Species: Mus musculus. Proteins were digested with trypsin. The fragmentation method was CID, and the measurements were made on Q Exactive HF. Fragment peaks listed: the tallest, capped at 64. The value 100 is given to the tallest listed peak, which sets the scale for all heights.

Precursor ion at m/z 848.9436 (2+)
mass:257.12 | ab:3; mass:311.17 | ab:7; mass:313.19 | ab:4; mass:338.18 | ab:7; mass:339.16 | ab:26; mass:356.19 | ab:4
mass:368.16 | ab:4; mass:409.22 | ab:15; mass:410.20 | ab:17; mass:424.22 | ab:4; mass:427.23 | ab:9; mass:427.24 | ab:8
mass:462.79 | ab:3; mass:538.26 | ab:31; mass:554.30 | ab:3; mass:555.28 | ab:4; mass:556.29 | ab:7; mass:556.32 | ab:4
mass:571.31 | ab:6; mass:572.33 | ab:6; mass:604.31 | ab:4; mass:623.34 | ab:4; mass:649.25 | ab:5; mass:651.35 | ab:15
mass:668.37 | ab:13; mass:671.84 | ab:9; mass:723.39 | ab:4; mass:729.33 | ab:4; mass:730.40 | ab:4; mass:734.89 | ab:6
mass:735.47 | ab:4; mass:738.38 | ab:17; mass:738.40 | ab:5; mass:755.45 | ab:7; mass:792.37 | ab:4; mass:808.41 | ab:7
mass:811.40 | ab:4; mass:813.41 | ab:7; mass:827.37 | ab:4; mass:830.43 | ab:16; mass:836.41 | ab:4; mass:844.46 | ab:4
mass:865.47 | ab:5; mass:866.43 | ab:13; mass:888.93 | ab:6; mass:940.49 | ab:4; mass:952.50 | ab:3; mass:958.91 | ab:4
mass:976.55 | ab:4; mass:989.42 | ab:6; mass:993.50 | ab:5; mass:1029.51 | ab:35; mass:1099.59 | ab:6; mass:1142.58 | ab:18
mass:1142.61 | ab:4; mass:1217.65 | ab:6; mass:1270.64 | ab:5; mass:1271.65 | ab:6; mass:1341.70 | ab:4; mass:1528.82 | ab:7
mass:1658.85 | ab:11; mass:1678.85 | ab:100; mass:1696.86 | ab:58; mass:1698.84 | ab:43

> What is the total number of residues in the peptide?
The peptide is 14 residues long.

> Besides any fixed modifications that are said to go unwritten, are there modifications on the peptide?
None.

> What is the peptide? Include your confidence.
QQVAQIYQSIEFSR (0.99)

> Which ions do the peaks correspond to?
prec: 1696.86
y8: 1029.51
y4: 538.26
b3-NH3: 339.16
y9: 1142.58
y6: 738.38
b4-NH3: 410.20
y3: 409.22
y5: 651.35
y7: 866.43
b6: 668.37
b4: 427.23
b7-H2O: 813.41
b3-H2O: 338.18
y10 isotope: 1271.65
y10: 1270.64
int(AQI): 313.19
b3: 356.19
b5: 555.28
b2: 257.12